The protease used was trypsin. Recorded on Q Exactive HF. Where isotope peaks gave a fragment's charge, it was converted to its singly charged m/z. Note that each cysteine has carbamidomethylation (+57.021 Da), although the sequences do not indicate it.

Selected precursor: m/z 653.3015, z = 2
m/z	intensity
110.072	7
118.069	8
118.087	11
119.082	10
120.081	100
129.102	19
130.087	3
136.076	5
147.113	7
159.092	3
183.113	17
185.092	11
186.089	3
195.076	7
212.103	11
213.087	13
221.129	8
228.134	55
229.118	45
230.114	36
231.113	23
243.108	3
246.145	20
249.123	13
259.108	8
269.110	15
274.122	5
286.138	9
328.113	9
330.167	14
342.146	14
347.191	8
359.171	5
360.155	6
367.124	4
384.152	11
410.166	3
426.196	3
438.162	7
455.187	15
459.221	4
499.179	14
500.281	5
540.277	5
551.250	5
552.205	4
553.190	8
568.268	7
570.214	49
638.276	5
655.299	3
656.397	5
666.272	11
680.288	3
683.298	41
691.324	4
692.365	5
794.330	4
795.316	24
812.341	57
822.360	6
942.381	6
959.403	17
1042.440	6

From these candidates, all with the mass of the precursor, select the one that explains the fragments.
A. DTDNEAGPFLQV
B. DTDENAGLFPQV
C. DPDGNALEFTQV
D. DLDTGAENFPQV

DPDGNALEFTQV, choice C.

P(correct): 0.99
Peaks accounted for: 118.087 [y1], 246.145 [y2], 347.191 [y3], 213.087 [b2], 328.113 [b3], 499.179 [b5], 570.214 [b6], 683.298 [b7], 812.341 [b8], 959.403 [b9], 228.134 [y2-18], 229.118 [y2-17], 330.167 [y3-17], 195.076 [b2-18], 367.124 [b4-18], 552.205 [b6-18], 553.190 [b6-17], 666.272 [b7-17], 794.330 [b8-18], 795.316 [b8-17], 942.381 [b9-17], 1042.440 [b10-18], 185.092 [a2], 655.299 [a7], 186.089 [internal NA], 212.103 [internal TQ-18], 221.129 [internal FT-28], 230.114 [internal TQ], 231.113 [internal FT-18], 243.108 [internal GNA], 249.123 [internal FT], 384.152 [internal PDGN], 455.187 [internal PDGNA], 568.268 [internal PDGNAL], 120.081 [imm(F)]